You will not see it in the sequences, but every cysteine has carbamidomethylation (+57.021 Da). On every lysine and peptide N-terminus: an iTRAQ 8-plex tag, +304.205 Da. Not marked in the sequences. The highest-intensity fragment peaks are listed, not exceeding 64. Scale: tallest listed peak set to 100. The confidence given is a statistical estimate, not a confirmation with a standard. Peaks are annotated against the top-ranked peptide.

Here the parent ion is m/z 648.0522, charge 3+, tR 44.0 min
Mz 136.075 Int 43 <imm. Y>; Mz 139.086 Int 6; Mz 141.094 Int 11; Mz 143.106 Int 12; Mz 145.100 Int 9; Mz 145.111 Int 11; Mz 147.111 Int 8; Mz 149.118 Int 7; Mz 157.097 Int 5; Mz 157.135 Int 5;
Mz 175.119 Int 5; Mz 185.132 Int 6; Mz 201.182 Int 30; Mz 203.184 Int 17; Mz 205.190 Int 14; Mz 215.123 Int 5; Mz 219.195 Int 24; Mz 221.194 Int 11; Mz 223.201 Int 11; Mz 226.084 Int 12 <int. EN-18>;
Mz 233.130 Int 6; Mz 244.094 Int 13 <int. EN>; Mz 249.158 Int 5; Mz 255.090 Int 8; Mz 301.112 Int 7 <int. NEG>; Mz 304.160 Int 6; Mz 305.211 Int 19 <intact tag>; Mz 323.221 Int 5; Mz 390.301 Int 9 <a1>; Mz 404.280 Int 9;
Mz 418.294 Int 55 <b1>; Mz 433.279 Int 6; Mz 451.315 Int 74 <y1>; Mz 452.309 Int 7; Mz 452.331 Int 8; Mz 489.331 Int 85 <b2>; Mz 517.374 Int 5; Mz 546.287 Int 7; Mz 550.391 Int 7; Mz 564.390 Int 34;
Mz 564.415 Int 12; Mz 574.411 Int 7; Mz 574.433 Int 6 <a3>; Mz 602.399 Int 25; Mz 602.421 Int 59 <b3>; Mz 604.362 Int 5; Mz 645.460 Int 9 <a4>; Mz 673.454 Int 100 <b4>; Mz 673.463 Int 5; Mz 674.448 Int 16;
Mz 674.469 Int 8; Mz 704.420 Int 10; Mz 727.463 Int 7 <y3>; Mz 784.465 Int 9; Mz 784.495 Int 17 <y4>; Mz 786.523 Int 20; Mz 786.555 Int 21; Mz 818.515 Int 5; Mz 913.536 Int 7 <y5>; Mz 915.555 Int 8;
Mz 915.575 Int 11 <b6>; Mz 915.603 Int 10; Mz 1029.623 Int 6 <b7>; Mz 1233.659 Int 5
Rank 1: LALALENEGYIK
Confidence: 0.99
Share of listed intensity explained: 53%
Cleavages seen: 9 of 11
Measured neutral mass: 1941.135 Da

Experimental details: Species sampled: Felis catus. Sample details: time: 7 days post-infection. Protein digestion was performed with trypsin. Recorded on TripleTOF 5600.